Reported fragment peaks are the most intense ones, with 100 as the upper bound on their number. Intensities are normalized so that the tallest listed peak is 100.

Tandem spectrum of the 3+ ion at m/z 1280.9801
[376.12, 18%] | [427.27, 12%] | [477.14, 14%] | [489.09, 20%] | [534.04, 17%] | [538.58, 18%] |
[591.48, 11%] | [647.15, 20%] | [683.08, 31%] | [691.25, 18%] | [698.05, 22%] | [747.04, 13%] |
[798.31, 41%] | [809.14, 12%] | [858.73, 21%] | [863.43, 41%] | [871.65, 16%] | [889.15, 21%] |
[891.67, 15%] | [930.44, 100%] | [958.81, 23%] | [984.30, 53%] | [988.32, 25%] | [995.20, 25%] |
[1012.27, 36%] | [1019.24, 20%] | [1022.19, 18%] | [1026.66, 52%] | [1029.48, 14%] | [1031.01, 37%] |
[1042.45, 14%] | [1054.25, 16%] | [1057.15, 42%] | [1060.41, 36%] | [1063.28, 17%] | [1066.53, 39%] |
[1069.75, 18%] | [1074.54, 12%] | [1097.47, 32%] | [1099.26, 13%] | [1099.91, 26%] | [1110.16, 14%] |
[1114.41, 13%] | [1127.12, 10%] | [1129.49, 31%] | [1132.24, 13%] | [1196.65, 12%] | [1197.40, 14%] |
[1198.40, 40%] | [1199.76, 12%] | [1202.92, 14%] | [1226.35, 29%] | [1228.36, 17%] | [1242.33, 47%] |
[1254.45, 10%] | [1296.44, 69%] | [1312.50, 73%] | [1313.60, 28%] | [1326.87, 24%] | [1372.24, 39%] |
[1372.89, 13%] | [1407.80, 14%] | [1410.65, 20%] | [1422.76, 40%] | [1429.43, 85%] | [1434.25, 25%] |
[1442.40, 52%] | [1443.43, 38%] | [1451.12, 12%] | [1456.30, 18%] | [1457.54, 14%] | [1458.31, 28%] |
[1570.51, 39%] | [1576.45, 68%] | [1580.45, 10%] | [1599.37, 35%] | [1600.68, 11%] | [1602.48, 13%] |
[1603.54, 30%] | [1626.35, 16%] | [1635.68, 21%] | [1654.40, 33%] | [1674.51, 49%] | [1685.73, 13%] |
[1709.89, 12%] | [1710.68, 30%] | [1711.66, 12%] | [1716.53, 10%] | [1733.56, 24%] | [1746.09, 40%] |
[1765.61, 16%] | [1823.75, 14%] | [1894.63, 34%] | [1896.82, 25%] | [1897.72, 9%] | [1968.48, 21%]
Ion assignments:
- 930.44: y10
- 1429.43: y27++
- 1312.50: y14
- 1576.45: b29++
- 984.30: b9
- 1372.24: y26++
- 1066.53: y21++
- 1031.01: y20++
- 1012.27: b18++
- 1894.63: b17
- 1097.47: b10
- 1710.68: b15
- 1226.35: b11
- 1313.60: y14 13C
- 1733.56: b32++
- 1456.30: b26++
- 376.12: y4
- 1063.28: b19++
- 1626.35: b30++
- 477.14: y5
- 1197.40: y13
- 1029.48: y11
- 1711.66: b15 13C
- 1716.53: y17
Top candidate: [+57.0215]-ALNALC[+57.0215]NGLIEELNQALETFEQDPAVGAIVLTGGDK (confidence 35%)
Observed mass: 3839.918 Da

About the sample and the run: Digestion: trypsin. Fragmentation mode: CID. Fragment tolerance: 0.5 m/z.